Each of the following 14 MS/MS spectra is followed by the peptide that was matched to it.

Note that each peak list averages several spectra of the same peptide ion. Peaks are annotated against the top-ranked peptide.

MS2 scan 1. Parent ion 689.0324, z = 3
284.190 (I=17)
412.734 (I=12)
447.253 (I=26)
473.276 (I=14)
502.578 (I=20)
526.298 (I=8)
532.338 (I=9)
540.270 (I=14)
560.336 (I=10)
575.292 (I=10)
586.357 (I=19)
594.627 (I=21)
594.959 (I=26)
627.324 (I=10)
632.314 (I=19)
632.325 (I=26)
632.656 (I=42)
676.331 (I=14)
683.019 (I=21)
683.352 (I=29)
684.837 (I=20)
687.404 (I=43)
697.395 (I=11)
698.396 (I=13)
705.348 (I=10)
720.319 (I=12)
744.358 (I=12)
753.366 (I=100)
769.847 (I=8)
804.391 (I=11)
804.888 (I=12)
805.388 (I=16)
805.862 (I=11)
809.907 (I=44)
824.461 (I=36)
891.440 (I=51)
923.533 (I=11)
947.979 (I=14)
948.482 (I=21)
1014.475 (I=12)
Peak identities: [(473.28, "y4"), (586.36, "y5 +L"), (687.40, "y6 +T"), (824.46, "y7 +H"), (412.73, "y7²⁺"), (923.53, "y8 +V"), (526.30, "y9²⁺ +Q"), (627.32, "y11²⁺ +SD"), (684.84, "y12²⁺ +D"), (753.37, "y13²⁺ +H"), (809.91, "y14²⁺ +I"), (891.44, "y15²⁺ +Y"), (594.63, "y15³⁺"), (947.98, "y16²⁺ +L"), (632.33, "y16³⁺"), (284.19, "b3 +GIL"), (447.25, "b4 +Y"), (560.34, "b5 +I"), (697.40, "b6 +H"), (1014.48, "b9 +DSD"), (575.29, "y10-NH3²⁺"), (744.36, "y13-H2O²⁺"), (532.34, "a5"), (683.02, "precursor-H2O³⁺"), (683.35, "precursor-NH3³⁺"), (594.96, "y15³⁺ M+1"), (632.66, "y16³⁺ M+1"), (948.48, "y16²⁺ M+1")]
Top candidate: GILYIHDSDQVHTLQAVR, 99%
Share of listed intensity explained: 81% | Cleavages seen: 12 of 17

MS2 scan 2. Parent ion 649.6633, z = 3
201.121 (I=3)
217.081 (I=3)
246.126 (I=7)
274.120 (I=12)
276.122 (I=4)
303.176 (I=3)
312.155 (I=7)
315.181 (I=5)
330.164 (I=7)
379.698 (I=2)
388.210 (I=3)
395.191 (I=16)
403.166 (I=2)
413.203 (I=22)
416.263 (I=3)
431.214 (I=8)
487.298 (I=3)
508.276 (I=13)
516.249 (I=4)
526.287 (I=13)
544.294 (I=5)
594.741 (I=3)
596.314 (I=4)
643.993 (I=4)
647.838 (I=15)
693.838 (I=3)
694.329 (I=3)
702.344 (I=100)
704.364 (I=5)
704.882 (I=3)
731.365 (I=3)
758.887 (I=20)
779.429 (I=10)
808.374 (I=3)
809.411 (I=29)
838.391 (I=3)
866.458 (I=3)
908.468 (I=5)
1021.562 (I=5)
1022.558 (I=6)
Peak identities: [(303.18, "y2 +QR"), (808.37, "y6"), (702.34, "y12²⁺"), (758.89, "y13²⁺ +I"), (809.41, "y14²⁺ +T"), (217.08, "b2 +ES"), (330.16, "b3 +I"), (431.21, "b4 +T"), (544.29, "b5 +I"), (693.84, "y12-NH3²⁺"), (312.16, "b3-H2O"), (413.20, "b4-H2O"), (526.29, "b5-H2O"), (643.99, "precursor-NH3³⁺"), (201.12, "internal SI"), (596.31, "internal PGRLGD"), (694.33, "y12-NH3²⁺ M+1")]
Top candidate: ESITIPGRLGDC(cam)PFTQR, 90%
Share of listed intensity explained: 63% | Cleavages seen: 6 of 16

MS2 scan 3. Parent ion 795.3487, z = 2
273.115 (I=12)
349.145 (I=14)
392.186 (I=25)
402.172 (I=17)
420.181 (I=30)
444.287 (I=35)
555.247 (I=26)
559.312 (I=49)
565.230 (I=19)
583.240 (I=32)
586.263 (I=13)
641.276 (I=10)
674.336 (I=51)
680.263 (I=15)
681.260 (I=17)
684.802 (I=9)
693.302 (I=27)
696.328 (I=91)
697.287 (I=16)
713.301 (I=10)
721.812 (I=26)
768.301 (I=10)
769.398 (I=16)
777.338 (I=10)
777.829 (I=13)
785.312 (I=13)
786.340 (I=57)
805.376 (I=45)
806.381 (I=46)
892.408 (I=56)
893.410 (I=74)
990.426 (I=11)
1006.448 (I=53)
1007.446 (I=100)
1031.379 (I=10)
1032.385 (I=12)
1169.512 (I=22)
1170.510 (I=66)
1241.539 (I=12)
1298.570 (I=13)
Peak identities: [(444.29, "y4"), (559.31, "y5 +N(deam)"), (674.34, "y6 +D"), (805.38, "y7 +M"), (892.41, "y8 +S"), (1007.45, "y9 +N(deam)"), (1170.51, "y10 +Y"), (1241.54, "y11 +A"), (1298.57, "y12 +G"), (693.30, "y13²⁺ +S"), (721.81, "y14²⁺ +G"), (349.15, "b4"), (420.18, "b5 +A"), (583.24, "b6 +Y"), (785.31, "b8 +N(deam)S"), (1031.38, "b10 +MD"), (990.43, "y9-NH3"), (641.28, "y12-NH3²⁺"), (684.80, "y13-NH3²⁺"), (713.30, "y14-NH3²⁺"), (402.17, "b5-H2O"), (565.23, "b6-H2O"), (680.26, "b7-H2O"), (681.26, "b7-NH3"), (768.30, "b8-NH3"), (392.19, "a5"), (555.25, "a6"), (786.34, "precursor-H2O²⁺"), (273.12, "internal GSGA"), (806.38, "y7 M+1"), (1032.39, "b10 M+1")]
Top candidate: FGSGAYN(deam)SMDN(deam)GVLR, 99%
Share of listed intensity explained: 74% | Cleavages seen: 11 of 14

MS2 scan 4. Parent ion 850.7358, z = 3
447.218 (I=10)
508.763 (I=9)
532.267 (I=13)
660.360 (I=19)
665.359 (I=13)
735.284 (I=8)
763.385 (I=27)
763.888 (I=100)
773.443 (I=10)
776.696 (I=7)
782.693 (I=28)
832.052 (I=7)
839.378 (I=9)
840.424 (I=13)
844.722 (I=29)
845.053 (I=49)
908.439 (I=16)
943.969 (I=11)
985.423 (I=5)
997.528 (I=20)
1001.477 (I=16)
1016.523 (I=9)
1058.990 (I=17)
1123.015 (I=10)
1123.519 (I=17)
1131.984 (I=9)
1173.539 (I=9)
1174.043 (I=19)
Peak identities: [(532.27, "y4"), (660.36, "y5 +K"), (773.44, "y6 +I"), (1016.52, "y8 +DQ"), (508.76, "y8²⁺"), (908.44, "y14²⁺"), (943.97, "y15²⁺ +A"), (1001.48, "y16²⁺ +D"), (1058.99, "y17²⁺ +D"), (1123.02, "y18²⁺ +Q"), (1173.54, "y19²⁺ +T"), (782.69, "y19³⁺"), (735.28, "b7"), (985.42, "b9 +HI"), (1131.98, "b19²⁺"), (844.72, "precursor-H2O³⁺"), (845.05, "precursor-NH3³⁺"), (1123.52, "y18²⁺ M+1"), (1174.04, "y19²⁺ M+1")]
Top candidate: GFTQDDAHIFC(cam)LEDQIKDEIR, 99%
Share of listed intensity explained: 59% | Cleavages seen: 12 of 20

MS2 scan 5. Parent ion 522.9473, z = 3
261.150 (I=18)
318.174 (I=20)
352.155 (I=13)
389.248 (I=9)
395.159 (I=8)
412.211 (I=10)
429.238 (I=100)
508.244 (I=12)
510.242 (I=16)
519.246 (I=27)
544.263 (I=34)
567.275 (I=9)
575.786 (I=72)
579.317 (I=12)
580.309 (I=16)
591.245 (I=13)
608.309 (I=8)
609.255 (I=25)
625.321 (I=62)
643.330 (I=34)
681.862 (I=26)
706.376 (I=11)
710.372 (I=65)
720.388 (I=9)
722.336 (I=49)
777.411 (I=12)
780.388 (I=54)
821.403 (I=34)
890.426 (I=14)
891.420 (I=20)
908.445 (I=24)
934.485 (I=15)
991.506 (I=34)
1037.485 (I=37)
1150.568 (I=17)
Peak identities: [(261.15, "y2 +NK"), (429.24, "y4 +PA"), (544.26, "y5 +D"), (643.33, "y6 +V"), (780.39, "y7 +H"), (908.45, "y8 +Q"), (1037.49, "y9 +E"), (519.25, "y9²⁺"), (1150.57, "y10 +I"), (575.79, "y10²⁺"), (625.32, "y11²⁺ +V"), (681.86, "y12²⁺ +L"), (710.37, "y13²⁺ +G"), (318.17, "b3 +FGL"), (412.21, "y4-NH3"), (890.43, "y8-H2O"), (891.42, "y8-NH3"), (510.24, "y9-H2O²⁺"), (567.28, "y10-NH3²⁺"), (352.16, "internal HVD"), (395.16, "internal EQH"), (508.24, "internal IEQH")]
Top candidate: FGLVIEQHVDPANK, 99%
Share of listed intensity explained: 74% | Cleavages seen: 11 of 13

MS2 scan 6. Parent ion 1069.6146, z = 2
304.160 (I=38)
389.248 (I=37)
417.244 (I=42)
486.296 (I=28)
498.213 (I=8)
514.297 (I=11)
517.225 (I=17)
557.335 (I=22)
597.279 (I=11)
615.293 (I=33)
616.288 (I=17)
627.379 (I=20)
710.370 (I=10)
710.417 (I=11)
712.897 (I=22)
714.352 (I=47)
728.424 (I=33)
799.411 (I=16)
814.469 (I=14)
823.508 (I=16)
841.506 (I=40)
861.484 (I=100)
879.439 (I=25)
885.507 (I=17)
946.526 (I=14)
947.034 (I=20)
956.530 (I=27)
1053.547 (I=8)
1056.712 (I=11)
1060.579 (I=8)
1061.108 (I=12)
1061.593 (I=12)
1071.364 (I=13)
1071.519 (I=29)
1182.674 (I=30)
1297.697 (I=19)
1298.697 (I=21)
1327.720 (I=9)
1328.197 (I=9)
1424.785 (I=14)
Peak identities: [(389.25, "y3 +TLR"), (486.30, "y4 +P"), (557.34, "y5 +A"), (814.47, "y8 +SGL"), (885.51, "y9 +A"), (1182.67, "y12 +PSL"), (1297.70, "y13 +D"), (861.48, "y17²⁺"), (946.53, "y19²⁺ +GL"), (304.16, "b3 +FVG"), (417.24, "b4 +L"), (514.30, "b5 +P"), (627.38, "b6 +L"), (728.42, "b7 +T"), (841.51, "b8 +I"), (956.53, "b9 +D"), (710.42, "b7-H2O"), (823.51, "b8-H2O"), (1060.58, "precursor-H2O²⁺"), (1061.11, "precursor-NH3²⁺"), (947.03, "y19²⁺ M+1"), (1061.59, "precursor-NH3²⁺ M+1"), (1298.70, "y13 M+1")]
Top candidate: FVGLPLTIDPSLASGLAPTLR, 99%
Share of listed intensity explained: 66% | Cleavages seen: 13 of 20

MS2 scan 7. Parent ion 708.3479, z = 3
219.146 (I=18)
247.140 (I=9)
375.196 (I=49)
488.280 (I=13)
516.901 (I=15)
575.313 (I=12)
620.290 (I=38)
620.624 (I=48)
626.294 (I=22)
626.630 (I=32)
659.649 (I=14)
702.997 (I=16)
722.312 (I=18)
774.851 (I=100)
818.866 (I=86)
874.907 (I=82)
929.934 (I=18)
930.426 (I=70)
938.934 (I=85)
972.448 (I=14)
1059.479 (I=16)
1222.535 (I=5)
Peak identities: [(722.31, "y6"), (972.45, "y8 +HL"), (1059.48, "y9 +S"), (1222.54, "y10 +Y"), (774.85, "y13²⁺ +PQT"), (874.91, "y15²⁺ +IS"), (938.93, "y16²⁺ +Q"), (626.29, "y16³⁺"), (247.14, "b2 +FV"), (375.20, "b3 +Q"), (488.28, "b4 +I"), (575.31, "b5 +S"), (929.93, "y16-H2O²⁺"), (930.43, "y16-NH3²⁺"), (219.15, "a2"), (626.63, "y16³⁺ M+1")]
Top candidate: FVQISPQTYSHLTESEEK, 90%
Share of listed intensity explained: 72% | Cleavages seen: 8 of 17

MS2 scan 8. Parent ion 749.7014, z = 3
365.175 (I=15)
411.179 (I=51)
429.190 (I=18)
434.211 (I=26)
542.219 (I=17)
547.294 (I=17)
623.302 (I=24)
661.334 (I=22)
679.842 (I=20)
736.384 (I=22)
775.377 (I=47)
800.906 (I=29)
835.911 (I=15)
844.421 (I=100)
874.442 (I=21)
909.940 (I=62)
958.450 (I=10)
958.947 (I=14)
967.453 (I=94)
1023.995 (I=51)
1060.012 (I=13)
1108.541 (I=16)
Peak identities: [(434.21, "y3 +VC(cam)R"), (547.29, "y4 +L"), (661.33, "y5 +N"), (775.38, "y6 +N"), (874.44, "y7 +V"), (1108.54, "y9 +SF"), (623.30, "y10²⁺ +H"), (679.84, "y11²⁺ +L"), (736.38, "y12²⁺ +L"), (800.91, "y13²⁺ +E"), (844.42, "y14²⁺ +S"), (909.94, "y15²⁺ +M"), (967.45, "y16²⁺ +D"), (1024.00, "y17²⁺ +L"), (429.19, "b4"), (835.91, "y14-NH3²⁺"), (958.45, "y16-H2O²⁺"), (958.95, "y16-NH3²⁺"), (411.18, "b4-H2O"), (542.22, "b5-H2O")]
Top candidate: EALDMSELLHSFVNNLVC(cam)R, 99%
Share of listed intensity explained: 96% | Cleavages seen: 14 of 18

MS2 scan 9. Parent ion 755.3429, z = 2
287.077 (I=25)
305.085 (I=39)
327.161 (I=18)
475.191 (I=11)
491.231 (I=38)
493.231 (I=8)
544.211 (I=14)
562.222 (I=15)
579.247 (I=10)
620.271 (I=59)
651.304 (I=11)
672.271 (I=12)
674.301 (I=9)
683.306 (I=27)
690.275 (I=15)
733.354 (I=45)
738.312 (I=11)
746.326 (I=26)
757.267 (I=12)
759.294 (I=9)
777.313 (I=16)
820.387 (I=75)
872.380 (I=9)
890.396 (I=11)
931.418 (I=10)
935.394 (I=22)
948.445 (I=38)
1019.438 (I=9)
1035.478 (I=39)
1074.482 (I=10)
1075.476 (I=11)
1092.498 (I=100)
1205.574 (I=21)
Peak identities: [(491.23, "y4"), (620.27, "y5 +E"), (733.35, "y6 +I"), (820.39, "y7 +S"), (948.45, "y8 +Q"), (1035.48, "y9 +S"), (1092.50, "y10 +G"), (1205.57, "y11 +L"), (683.31, "y12²⁺ +C(cam)"), (305.09, "b3 +GSC(cam)"), (475.19, "b5 +LG"), (562.22, "b6 +S"), (690.28, "b7 +Q"), (777.31, "b8 +S"), (890.40, "b9 +I"), (1019.44, "b10 +E"), (931.42, "y8-NH3"), (1074.48, "y10-H2O"), (1075.48, "y10-NH3"), (674.30, "y12-H2O²⁺"), (287.08, "b3-H2O"), (544.21, "b6-H2O"), (672.27, "b7-H2O"), (759.29, "b8-H2O"), (872.38, "b9-H2O"), (746.33, "precursor-H2O²⁺")]
Top candidate: GSC(cam)LGSQSIEGMQR, 99%
Share of listed intensity explained: 88% | Cleavages seen: 9 of 13

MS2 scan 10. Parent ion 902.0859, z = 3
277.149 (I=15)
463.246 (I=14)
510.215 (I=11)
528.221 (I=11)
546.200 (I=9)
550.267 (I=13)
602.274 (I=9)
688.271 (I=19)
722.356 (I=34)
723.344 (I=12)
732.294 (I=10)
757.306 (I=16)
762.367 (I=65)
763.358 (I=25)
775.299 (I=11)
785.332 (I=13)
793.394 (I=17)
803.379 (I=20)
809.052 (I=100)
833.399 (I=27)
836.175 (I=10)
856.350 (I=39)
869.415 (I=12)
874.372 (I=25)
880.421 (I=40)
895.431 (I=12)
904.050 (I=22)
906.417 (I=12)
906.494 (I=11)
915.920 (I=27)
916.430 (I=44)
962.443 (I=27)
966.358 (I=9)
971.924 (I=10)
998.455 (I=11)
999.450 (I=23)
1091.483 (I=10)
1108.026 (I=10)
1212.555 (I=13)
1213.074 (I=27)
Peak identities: [(762.37, "y7"), (833.40, "y8 +A"), (962.44, "y9 +E"), (1091.48, "y10 +E"), (915.92, "y17²⁺"), (546.20, "b5"), (688.27, "b7 +AA"), (775.30, "b8 +S"), (874.37, "b9 +V"), (757.31, "b8-H2O"), (856.35, "b9-H2O"), (528.22, "internal PVDSE"), (763.36, "y7 M+1"), (916.43, "y17²⁺ M+1")]
Top candidate: ETDAEAASVPVDSEIVEEAPSSQSTR, 90%
Share of listed intensity explained: 42% | Cleavages seen: 8 of 25

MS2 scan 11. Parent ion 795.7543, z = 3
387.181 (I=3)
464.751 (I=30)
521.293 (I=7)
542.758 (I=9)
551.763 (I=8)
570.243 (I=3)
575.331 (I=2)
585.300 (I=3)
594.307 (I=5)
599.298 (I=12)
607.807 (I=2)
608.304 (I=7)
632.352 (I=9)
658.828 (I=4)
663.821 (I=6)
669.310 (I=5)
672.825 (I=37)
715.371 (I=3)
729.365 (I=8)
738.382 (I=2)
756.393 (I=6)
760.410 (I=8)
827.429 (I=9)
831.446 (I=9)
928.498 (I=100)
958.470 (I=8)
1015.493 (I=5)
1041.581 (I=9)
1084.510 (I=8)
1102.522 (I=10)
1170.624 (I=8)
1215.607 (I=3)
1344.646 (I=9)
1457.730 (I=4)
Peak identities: [(575.33, "y5"), (632.35, "y6 +G"), (760.41, "y7 +Q"), (831.45, "y8 +A"), (928.50, "y9 +P"), (464.75, "y9²⁺"), (1041.58, "y10 +I"), (521.29, "y10²⁺"), (1170.62, "y11 +E"), (756.39, "b7"), (827.43, "b8 +A"), (958.47, "b9 +M"), (1015.49, "b10 +G"), (1102.52, "b11 +S"), (551.76, "b11²⁺"), (1215.61, "b12 +I"), (608.30, "b12²⁺"), (1344.65, "b13 +E"), (672.83, "b13²⁺"), (1457.73, "b14 +I"), (729.37, "b14²⁺"), (738.38, "b7-H2O"), (1084.51, "b11-H2O"), (542.76, "b11-H2O²⁺"), (599.30, "b12-H2O²⁺"), (663.82, "b13-H2O²⁺"), (387.18, "internal GSIE"), (570.24, "internal PAQGSE")]
Top candidate: FALTHSVAMGSIEIPAQGSEVIK, 99%
Share of listed intensity explained: 94% | Cleavages seen: 12 of 22

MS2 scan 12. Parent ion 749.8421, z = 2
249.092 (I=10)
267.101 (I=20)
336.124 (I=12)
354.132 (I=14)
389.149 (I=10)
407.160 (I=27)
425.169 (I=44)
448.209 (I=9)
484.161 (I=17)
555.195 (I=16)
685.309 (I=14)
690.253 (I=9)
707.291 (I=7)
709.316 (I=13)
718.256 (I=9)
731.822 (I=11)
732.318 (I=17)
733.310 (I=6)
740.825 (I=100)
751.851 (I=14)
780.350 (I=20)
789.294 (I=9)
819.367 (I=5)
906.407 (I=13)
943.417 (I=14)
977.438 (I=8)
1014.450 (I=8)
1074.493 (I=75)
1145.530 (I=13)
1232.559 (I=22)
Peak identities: [(448.21, "y4"), (819.37, "y7 +LEE"), (906.41, "y8 +S"), (977.44, "y9 +A"), (1074.49, "y10 +P"), (1145.53, "y11 +A"), (1232.56, "y12 +S"), (685.31, "y13²⁺ +H"), (267.10, "b2 +EH"), (354.13, "b3 +S"), (425.17, "b4 +A"), (249.09, "b2-H2O"), (336.12, "b3-H2O"), (407.16, "b4-H2O"), (740.83, "precursor-H2O²⁺")]
Top candidate: EHSAPASLEEASDR, 99%
Share of listed intensity explained: 68% | Cleavages seen: 8 of 13

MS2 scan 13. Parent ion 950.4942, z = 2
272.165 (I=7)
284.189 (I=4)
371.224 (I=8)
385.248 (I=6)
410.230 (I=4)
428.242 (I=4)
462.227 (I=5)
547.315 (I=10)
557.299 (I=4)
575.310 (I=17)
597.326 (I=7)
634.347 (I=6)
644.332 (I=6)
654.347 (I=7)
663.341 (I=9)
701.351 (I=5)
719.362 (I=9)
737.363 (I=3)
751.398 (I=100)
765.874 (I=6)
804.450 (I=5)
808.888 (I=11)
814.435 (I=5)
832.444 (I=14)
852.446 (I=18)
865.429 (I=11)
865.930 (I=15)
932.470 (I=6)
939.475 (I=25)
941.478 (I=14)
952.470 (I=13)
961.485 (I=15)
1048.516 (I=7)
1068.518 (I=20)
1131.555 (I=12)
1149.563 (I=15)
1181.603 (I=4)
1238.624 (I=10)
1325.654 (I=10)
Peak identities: [(272.17, "y2 +PR"), (385.25, "y3 +L"), (597.33, "y5 +PD"), (654.35, "y6 +G"), (751.40, "y7 +P"), (852.45, "y8 +T"), (939.48, "y9 +S"), (1068.52, "y10 +E"), (1181.60, "y11 +L"), (1238.62, "y12 +G"), (1325.65, "y13 +S"), (808.89, "y16²⁺ +SGF"), (865.43, "y17²⁺ +L"), (371.22, "b4"), (428.24, "b5 +G"), (575.31, "b6 +F"), (719.36, "b8 +SG"), (832.44, "b9 +L"), (961.49, "b10 +E"), (1048.52, "b11 +S"), (1149.56, "b12 +T"), (410.23, "b5-H2O"), (557.30, "b6-H2O"), (644.33, "b7-H2O"), (701.35, "b8-H2O"), (814.44, "b9-H2O"), (1131.56, "b12-H2O"), (547.32, "a6"), (804.45, "a9"), (941.48, "precursor-H2O²⁺"), (865.93, "y17²⁺ M+1")]
Top candidate: GILSGFSGLESTPGPDLPR, 99%
Share of listed intensity explained: 89% | Cleavages seen: 15 of 18

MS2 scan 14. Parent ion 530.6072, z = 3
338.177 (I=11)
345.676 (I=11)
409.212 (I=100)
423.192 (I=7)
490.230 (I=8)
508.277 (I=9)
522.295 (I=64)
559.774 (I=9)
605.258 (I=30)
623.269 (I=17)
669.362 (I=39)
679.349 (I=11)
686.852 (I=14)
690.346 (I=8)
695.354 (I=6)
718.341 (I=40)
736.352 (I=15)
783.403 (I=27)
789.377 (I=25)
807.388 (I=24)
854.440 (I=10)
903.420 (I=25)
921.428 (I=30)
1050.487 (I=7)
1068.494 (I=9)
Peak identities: [(338.18, "y2 +YR"), (409.21, "y3 +A"), (522.30, "y4 +I"), (669.36, "y5 +F"), (783.40, "y6 +N"), (854.44, "y7 +A"), (695.35, "y12²⁺"), (623.27, "b6"), (736.35, "b7 +I"), (807.39, "b8 +A"), (921.43, "b9 +N"), (1068.49, "b10 +F"), (490.23, "b5-H2O"), (605.26, "b6-H2O"), (718.34, "b7-H2O"), (789.38, "b8-H2O"), (903.42, "b9-H2O"), (1050.49, "b10-H2O"), (423.19, "internal GLHD")]
Top candidate: EAGLHDIANFIAYR, 99%
Share of listed intensity explained: 89% | Cleavages seen: 8 of 13

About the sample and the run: Sample origin: Zea mays. Which fragmentation method? CID.